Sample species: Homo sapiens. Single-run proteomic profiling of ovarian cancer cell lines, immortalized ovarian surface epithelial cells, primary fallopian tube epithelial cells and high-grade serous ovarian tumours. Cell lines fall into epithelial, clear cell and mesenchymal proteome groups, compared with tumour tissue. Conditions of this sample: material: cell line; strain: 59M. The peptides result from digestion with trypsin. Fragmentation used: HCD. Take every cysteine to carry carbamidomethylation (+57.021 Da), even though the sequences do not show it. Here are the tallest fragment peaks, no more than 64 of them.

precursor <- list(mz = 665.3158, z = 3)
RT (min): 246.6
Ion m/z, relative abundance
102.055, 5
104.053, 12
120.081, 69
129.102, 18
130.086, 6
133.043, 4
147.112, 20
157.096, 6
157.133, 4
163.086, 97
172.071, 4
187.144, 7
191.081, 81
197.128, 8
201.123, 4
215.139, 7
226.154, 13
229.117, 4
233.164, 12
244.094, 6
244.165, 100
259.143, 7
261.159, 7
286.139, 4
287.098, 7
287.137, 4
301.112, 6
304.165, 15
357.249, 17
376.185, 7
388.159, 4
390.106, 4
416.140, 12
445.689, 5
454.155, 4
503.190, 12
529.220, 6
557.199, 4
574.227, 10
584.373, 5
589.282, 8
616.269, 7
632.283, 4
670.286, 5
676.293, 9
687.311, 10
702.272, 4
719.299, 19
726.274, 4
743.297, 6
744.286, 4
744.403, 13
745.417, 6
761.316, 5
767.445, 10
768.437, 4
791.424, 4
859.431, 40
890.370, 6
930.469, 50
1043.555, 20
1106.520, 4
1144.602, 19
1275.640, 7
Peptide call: [Carbamyl]-FLDGNEMTLADCNLLPK
Certainty: almost certain, 99%
Runners-up: none close
Modifications: carbamylation on the N-terminus; Precursor mass error: -1.5 ppm; Matched intensity: 80%; Source protein: Chloride intracellular channel protein 4 (CLIC4, Q9Y696); Position in protein: 178-194; Species: Homo sapiens; Stretches of unproven order: D3-E6, N13-L14
Peak labels: 244.165: y2+; 163.086: a1+; 191.081: b1+; 120.081: F immonium; 930.469: y8+; 859.431: y7+; 1043.555: y9+; 147.112: y1+; 1144.602: y10+; 719.299: b6+; 129.102: y1-H2O+; 357.249: y3+; 304.165: b2+; 744.403: y6+; 226.154: y2-H2O+; 416.140: internal DGNE; 503.190: internal DCNL; 104.053: M immonium; 197.128: internal TL-H2O; 1275.640: y11+; 187.144: internal TL-CO; 215.139: internal TL; 287.098: internal DGN; 301.112: internal GNE; 130.086: y1-NH3+; 244.094: internal NE; 102.055: E immonium; 584.373: y5+; 286.139: internal LDG; 133.043: C(cam) immonium; 390.106: internal DCN; 172.071: internal GN; 201.123: internal LD-CO; 229.117: internal LD; 702.272: b6-NH3+